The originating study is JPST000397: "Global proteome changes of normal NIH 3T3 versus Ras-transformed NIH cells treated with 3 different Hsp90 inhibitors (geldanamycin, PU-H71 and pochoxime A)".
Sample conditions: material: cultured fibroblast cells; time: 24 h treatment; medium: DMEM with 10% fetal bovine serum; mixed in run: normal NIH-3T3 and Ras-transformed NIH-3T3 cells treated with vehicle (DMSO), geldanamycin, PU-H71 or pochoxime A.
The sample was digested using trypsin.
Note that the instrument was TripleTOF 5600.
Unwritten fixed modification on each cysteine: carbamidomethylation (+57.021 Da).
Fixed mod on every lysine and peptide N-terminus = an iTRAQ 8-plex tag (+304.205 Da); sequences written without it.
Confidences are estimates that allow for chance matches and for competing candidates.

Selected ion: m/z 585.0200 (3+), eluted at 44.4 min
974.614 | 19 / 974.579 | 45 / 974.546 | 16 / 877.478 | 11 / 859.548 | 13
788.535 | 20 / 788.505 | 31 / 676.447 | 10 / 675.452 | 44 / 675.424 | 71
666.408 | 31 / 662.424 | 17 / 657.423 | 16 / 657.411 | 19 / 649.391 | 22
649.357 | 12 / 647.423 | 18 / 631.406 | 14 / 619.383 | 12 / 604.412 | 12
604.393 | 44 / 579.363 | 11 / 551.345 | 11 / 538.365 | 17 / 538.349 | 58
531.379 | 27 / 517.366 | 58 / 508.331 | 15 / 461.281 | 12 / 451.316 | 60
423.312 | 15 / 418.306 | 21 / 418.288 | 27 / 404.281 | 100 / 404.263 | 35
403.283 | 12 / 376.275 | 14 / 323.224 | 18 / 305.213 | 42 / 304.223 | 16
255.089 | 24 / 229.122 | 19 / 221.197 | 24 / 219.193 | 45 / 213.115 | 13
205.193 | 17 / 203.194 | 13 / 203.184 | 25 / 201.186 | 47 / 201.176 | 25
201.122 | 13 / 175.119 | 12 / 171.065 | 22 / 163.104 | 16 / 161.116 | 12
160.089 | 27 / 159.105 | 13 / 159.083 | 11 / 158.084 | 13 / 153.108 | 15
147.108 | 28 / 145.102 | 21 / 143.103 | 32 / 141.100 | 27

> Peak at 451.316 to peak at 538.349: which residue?
The gap amounts to 87.033; the matching residue is serine (S) at residue mass 87.032.

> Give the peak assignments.
451.316 [y1], 538.349 [y2], 666.408 [y3], 404.281 [b1], 517.366 [b2], 604.393 [b3], 675.424 [b4], 788.505 [b5], 859.548 [b6], 974.579 [b7], 649.391 [y3-NH3], 877.478 [y5-NH3], 657.423 [b4-H2O], 579.363 [parent-NH3³⁺], 305.213 [tag ion]

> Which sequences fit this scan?
VISALADLQSK
Certainty: probable, 90%